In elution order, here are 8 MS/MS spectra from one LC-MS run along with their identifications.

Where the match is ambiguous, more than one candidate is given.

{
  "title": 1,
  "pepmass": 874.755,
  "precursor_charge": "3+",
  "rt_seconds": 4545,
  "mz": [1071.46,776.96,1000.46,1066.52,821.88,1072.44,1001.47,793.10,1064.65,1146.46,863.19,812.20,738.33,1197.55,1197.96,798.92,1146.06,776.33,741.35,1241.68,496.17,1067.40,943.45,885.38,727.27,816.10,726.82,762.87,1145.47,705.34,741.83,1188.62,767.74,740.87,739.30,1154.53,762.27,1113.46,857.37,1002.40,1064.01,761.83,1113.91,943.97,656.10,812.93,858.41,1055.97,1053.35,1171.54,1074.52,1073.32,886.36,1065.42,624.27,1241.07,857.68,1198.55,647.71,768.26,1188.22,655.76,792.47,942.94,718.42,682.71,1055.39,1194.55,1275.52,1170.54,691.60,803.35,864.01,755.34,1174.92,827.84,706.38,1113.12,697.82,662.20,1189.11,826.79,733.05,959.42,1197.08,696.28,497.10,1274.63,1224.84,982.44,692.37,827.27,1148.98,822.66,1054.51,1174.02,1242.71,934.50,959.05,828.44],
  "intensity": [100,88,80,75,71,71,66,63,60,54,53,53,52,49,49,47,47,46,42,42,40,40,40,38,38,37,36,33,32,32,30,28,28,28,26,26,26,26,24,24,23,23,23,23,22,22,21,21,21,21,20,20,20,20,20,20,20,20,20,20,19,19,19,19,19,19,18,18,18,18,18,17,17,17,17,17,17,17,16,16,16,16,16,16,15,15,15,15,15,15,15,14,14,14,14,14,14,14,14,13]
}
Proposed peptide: AASPAGAYLIDHDVAVADFNQYGTR
Match probability: 99%
Not ruled out: -
Modifications: none; Theoretical neutral mass: 2621.2510 Da
Peak labels: y4 = 496.17, y5 = 624.27, y6 = 738.33, y7 = 885.38, y8 = 1000.46, y9 = 1071.46, y10 = 1170.54, y11 = 1241.68, y20^2 = 1113.12, y22^2 = 1197.55, b14^2 = 691.60, b15^2 = 727.27, b16^2 = 776.33, b17^2 = 812.20, b19^2 = 943.45, b21^2 = 1064.01, b22^2 = 1145.47, b23^2 = 1174.02, b24^2 = 1224.84, y8-H2O = 982.44, y4 isotope = 497.10, y6 isotope = 739.30, y7 isotope = 886.36, y9 isotope = 1072.44, y11 isotope = 1242.71

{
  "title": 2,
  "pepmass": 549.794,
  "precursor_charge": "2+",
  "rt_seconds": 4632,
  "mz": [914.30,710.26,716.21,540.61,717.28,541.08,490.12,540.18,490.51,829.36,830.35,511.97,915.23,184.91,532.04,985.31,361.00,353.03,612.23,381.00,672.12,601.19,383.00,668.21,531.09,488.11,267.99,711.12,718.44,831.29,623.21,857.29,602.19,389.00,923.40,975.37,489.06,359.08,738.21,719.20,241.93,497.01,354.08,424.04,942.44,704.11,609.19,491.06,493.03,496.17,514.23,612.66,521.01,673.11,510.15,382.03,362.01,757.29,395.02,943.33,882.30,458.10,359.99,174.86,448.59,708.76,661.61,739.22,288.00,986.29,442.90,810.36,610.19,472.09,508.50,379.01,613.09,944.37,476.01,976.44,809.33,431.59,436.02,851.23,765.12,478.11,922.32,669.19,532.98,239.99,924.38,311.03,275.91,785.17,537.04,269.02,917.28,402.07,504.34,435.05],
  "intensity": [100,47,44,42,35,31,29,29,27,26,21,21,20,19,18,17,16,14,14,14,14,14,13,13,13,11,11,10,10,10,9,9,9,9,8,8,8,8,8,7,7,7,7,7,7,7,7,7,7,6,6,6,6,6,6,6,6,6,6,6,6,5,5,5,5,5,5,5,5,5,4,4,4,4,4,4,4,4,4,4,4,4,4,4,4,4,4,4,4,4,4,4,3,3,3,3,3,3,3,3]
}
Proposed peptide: LAGFSLDFTK
Match probability: 99%
Not ruled out: -
Modifications: none; Theoretical neutral mass: 1097.5757 Da
Peak labels: y3 = 395.02, y4 = 510.15, y5 = 623.21, y6 = 710.26, y7 = 857.29, y8 = 914.30, y9 = 985.31, b2 = 184.91, b3 = 241.93, b4 = 389.00, b5 = 476.01, b7 = 704.11, b8 = 851.23, b5-H2O = 458.10, a4 = 361.00, precursor-H2O^2 = 540.61, y6 isotope = 711.12, y8 isotope = 915.23, y9 isotope = 986.29

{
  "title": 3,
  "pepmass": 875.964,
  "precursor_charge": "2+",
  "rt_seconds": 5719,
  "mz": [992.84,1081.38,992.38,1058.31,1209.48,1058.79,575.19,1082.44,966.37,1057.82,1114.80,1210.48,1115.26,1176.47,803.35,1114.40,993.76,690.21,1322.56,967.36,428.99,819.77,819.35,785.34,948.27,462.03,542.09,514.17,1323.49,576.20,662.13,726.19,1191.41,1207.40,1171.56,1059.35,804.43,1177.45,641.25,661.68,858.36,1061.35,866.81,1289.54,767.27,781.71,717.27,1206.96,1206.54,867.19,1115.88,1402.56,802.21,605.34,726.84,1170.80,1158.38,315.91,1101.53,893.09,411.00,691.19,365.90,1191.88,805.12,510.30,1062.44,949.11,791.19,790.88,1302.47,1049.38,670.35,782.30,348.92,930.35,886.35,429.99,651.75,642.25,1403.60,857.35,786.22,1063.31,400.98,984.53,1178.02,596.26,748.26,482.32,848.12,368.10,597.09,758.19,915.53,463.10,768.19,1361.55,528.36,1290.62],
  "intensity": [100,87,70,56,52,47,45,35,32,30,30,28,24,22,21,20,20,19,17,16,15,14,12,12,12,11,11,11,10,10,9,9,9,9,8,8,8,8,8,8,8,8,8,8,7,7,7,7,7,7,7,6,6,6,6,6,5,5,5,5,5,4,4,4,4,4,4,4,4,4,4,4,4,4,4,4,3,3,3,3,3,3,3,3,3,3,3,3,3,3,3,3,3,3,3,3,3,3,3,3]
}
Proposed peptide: IGEEIKDYLDILSSR
Match probability: 99%
Not ruled out: -
Modifications: none; Theoretical neutral mass: 1749.9149 Da
Peak labels: y3 = 348.92, y4 = 462.03, y5 = 575.19, y6 = 690.21, y7 = 803.35, y8 = 966.37, y9 = 1081.38, y10 = 1209.48, y11 = 1322.56, y11^2 = 661.68, y12^2 = 726.19, y14^2 = 819.77, b4 = 428.99, b5 = 542.09, b6 = 670.35, b8 = 948.27, b9 = 1061.35, b10 = 1176.47, b11 = 1289.54, b12 = 1402.56, y10-H2O = 1191.41, b4-H2O = 411.00, b7-H2O = 767.27, b8-H2O = 930.35, b10-H2O = 1158.38, a4 = 400.98, a5 = 514.17, b7 or y7-H2O = 785.34, precursor-H2O^2 = 866.81, b4 isotope = 429.99, y4 isotope = 463.10, y5 isotope = 576.20, y6 isotope = 691.19, y7 isotope = 804.43, b8 isotope = 949.11, y8 isotope = 967.36, b9 isotope = 1062.44, y9 isotope = 1082.44, b10 isotope = 1177.45, y10 isotope = 1210.48, b11 isotope = 1290.62, y11 isotope = 1323.49, b12 isotope = 1403.60

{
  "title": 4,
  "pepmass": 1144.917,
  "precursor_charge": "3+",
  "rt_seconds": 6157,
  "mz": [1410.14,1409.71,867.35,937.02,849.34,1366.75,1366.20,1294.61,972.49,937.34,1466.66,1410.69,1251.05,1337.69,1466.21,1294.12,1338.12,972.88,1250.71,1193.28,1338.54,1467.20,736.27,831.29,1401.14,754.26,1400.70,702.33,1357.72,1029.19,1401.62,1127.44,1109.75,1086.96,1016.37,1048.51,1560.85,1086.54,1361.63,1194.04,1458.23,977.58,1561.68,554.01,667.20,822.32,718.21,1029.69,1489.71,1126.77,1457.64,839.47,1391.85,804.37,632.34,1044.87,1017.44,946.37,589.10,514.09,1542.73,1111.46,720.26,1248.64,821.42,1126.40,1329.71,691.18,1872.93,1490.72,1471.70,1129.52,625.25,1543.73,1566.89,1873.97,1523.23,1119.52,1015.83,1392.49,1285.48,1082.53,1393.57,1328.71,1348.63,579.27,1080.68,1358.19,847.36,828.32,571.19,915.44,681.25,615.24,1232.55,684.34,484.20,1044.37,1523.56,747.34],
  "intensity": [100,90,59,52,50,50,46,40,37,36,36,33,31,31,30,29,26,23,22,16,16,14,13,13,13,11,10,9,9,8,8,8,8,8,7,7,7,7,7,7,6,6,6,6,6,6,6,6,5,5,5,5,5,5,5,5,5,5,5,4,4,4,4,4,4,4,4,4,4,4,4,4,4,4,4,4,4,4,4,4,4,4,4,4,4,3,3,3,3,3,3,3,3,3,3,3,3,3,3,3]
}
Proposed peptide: STLSLISGSSDVNDLAPSDLVIEAATEDETVKR
Match probability: 90%
Not ruled out: -
Modifications: none; Theoretical neutral mass: 3431.7155 Da
Peak labels: y5 = 632.34, y6 = 747.34, y8 = 977.58, y10 = 1119.52, y11 = 1248.64, y12 = 1361.63, y17 = 1872.93, y17^2 = 937.02, y18^2 = 972.49, y19^2 = 1029.19, y20^2 = 1086.54, y23^2 = 1251.05, y24^2 = 1294.61, y25^2 = 1337.69, y26^2 = 1366.20, y27^2 = 1410.14, y28^2 = 1466.66, b7 = 702.33, b15 = 1489.71, b16 = 1560.85, y27-H2O^2 = 1400.70, b10-H2O = 915.44, b12-H2O = 1129.52, b15-H2O = 1471.70, y22^2 or b24^2 = 1193.28, b15 isotope = 1490.72, b16 isotope = 1561.68, y17 isotope = 1873.97

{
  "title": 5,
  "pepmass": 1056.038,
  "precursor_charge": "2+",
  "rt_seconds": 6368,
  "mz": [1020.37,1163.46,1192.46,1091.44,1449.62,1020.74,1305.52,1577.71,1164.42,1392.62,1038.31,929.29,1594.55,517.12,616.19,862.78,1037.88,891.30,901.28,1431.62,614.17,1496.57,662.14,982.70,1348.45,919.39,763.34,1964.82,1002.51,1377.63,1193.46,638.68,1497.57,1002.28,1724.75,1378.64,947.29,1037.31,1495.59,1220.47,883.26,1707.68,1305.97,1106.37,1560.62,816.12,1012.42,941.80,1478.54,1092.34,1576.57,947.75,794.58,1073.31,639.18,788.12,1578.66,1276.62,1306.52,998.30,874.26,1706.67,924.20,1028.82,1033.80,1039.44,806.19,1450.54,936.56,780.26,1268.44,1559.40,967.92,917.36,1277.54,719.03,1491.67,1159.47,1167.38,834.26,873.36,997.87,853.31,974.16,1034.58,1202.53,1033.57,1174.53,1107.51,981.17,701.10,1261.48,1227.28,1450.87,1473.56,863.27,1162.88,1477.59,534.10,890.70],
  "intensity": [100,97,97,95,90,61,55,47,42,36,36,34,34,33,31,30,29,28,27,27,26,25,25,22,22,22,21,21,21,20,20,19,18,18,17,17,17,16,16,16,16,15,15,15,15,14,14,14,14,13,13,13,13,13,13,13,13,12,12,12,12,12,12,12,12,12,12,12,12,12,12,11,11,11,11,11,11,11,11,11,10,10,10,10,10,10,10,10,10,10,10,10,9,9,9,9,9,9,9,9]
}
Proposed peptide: DTGLFQGSLTAEQFVEQIK
Match probability: 99%
Not ruled out: -
Modifications: none; Theoretical neutral mass: 2110.0582 Da
Peak labels: y4 = 517.12, y5 = 616.19, y6 = 763.34, y7 = 891.30, y9 = 1091.44, y10 = 1192.46, y11 = 1305.52, y12 = 1392.62, y13 = 1449.62, y14 = 1577.71, y15 = 1724.75, y15^2 = 862.78, b5 = 534.10, b6 = 662.14, b8 = 806.19, b12 = 1220.47, b13 = 1348.45, b14 = 1495.59, b15 = 1594.55, b18 = 1964.82, y7-H2O = 873.36, y13-H2O = 1431.62, y14-NH3 = 1560.62, y15-NH3 = 1707.68, b7-H2O = 701.10, b8-H2O = 788.12, b9-H2O = 901.28, b14-H2O = 1477.59, b14-NH3 = 1478.54, b15-H2O = 1576.57, b16-NH3 = 1706.67, b9 or y16^2 = 919.39, b10-H2O or y8-H2O = 1002.28, y8 or b10 = 1020.37, y9 isotope = 1092.34, y10 isotope = 1193.46, y13 isotope = 1450.54, y14 isotope = 1578.66

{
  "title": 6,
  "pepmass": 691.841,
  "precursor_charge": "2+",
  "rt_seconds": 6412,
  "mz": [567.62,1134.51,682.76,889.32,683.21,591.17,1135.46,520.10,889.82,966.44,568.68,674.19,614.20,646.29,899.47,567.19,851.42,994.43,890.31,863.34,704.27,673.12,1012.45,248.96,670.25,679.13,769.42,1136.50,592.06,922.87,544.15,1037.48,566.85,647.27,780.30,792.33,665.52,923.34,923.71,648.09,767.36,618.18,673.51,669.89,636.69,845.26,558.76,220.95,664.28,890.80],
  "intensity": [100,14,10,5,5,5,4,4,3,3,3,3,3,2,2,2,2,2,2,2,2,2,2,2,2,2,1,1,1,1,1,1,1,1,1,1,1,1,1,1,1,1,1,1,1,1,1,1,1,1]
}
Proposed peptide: FTPADFIAMVDR
Match probability: 99%
Not ruled out: -
Modifications: none; Theoretical neutral mass: 1381.6700 Da
Peak labels: y4 = 520.10, y5 = 591.17, y6 = 704.27, y7 = 851.42, y10 = 1134.51, y10^2 = 567.62, b7 = 792.33, b8 = 863.34, b9 = 994.43, precursor-H2O^2 = 682.76, y5 isotope = 592.06, y10 isotope = 1135.46

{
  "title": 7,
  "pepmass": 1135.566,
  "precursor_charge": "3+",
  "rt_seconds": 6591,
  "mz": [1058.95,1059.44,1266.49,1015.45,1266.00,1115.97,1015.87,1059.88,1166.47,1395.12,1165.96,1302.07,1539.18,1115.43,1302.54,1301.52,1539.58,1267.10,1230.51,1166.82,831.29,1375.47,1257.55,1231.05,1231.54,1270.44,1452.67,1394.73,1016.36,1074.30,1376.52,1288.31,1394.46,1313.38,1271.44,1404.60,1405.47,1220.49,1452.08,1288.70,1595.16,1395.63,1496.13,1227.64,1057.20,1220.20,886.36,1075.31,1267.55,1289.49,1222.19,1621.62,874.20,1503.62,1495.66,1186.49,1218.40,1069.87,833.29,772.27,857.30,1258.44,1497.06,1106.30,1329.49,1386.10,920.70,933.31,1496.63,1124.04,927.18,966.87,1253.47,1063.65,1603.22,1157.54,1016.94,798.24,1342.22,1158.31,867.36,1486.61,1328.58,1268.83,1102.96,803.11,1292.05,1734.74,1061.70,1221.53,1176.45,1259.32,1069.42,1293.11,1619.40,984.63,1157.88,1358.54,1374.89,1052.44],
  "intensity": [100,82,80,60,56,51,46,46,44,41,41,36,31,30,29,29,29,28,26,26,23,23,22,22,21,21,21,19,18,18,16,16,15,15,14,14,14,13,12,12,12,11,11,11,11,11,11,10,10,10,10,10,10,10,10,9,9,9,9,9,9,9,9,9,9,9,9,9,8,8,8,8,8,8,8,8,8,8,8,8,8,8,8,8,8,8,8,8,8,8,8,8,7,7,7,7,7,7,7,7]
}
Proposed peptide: AQQSSDWAAETLSPAQLEYAASDVLYLHALR
Match probability: 99%
Not ruled out: -
Modifications: none; Theoretical neutral mass: 3403.6684 Da
Peak labels: y8 = 984.63, y10 = 1186.49, y11 = 1257.55, y12 = 1328.58, y18^2 = 1015.45, y19^2 = 1058.95, y20^2 = 1115.97, y21^2 = 1166.47, y23^2 = 1266.49, y24^2 = 1302.07, y25^2 = 1395.12, y27^2 = 1496.13, y28^2 = 1539.18, y29^2 = 1603.22, y29^3 = 1069.42, b8 = 874.20, b12 = 1288.70, b13 = 1375.47, b8-NH3 = 857.30, b13-NH3 = 1358.54, y6 or b15^2 = 772.27, b10 or b20^2 = 1074.30, y11 isotope = 1258.44, b13 isotope = 1376.52

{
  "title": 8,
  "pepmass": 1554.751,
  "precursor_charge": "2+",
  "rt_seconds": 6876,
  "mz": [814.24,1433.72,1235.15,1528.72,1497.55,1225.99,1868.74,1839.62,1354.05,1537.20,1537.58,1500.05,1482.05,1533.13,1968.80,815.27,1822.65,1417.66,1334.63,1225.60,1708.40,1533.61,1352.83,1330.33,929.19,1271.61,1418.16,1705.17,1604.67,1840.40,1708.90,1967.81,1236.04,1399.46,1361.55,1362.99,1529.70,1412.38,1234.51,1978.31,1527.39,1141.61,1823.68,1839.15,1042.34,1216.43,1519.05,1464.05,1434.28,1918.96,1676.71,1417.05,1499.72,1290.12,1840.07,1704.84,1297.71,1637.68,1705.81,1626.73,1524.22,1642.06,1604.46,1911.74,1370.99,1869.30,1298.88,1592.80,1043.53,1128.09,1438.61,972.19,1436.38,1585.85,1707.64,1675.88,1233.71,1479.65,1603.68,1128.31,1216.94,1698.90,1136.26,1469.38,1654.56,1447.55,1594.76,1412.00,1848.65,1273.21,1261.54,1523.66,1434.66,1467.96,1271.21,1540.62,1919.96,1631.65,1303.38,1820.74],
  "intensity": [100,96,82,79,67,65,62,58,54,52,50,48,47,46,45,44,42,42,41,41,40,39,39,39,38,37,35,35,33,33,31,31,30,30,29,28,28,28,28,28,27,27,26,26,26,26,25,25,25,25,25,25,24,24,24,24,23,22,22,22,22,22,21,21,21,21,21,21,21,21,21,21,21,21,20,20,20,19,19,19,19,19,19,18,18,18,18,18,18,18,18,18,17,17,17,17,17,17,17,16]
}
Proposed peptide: DGLVGAQPGTTPFYTAVYEVLDGNEQNPR
Match probability: 99%
Not ruled out: -
Modifications: none; Theoretical neutral mass: 3107.4836 Da
Peak labels: y7 = 814.24, y8 = 929.19, y9 = 1042.34, y10 = 1141.61, y12 = 1433.72, y14 = 1603.68, y15 = 1704.84, y22^2 = 1234.51, y26^2 = 1412.38, y28^2 = 1497.55, b17 = 1675.88, b19 = 1967.81, y7 isotope = 815.27, y9 isotope = 1043.53, b17 isotope = 1676.71, b19 isotope = 1968.80

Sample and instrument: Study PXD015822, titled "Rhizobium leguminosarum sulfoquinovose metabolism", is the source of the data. Source species: Rhizobium cf. leguminosarum. The sample: material: whole cell lysate; treatment: sulfoquinovose. enzyme=trypsin. For these measurements the instrument was LTQ Orbitrap Elite and fragmentation was done by CID. Fragment m/z values are accurate only to about 0.5.